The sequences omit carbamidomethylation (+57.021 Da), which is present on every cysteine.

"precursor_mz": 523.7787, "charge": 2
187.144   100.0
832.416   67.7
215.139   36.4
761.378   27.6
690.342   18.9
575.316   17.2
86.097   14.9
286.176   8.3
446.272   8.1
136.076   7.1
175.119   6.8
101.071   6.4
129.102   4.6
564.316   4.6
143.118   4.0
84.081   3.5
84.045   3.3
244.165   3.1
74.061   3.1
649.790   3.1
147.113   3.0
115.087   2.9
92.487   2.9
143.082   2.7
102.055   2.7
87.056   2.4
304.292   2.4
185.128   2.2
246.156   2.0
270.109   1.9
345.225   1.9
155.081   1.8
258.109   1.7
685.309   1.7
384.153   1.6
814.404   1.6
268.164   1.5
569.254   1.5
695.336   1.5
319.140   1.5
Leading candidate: TLAADETVAR [0.99]
Error: +2.3 ppm; Explained intensity: 85%; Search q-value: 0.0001; Protein: DnaK family protein (TGGT1_219310, S7V1R0); Organism: Toxoplasma gondii; Neutral mass: 1045.543 Da; Residues whose order the peaks leave open: T1-L2
Ion assignments: 175.119 is y1, 246.156 is y2, 345.225 is y3, 446.272 is y4, 575.316 is y5, 690.342 is y6, 761.378 is y7, 832.416 is y8, 215.139 is b2, 286.176 is b3, 814.404 is y8-H2O, 268.164 is b3-H2O, 74.061 is a1, 187.144 is a2, 115.087 is int(AA-CO), 143.082 is int(AA), 185.128 is int(LA), 258.109 is int(AAD), 84.045 is immonium E-H2O, 86.097 is immonium L/I, 102.055 is immonium E

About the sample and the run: The sample analysed here came from Toxoplasma gondii GT1. Recorded for this sample: material: tachyzoites. The proteins had been digested by trypsin. Instrument | Q Exactive.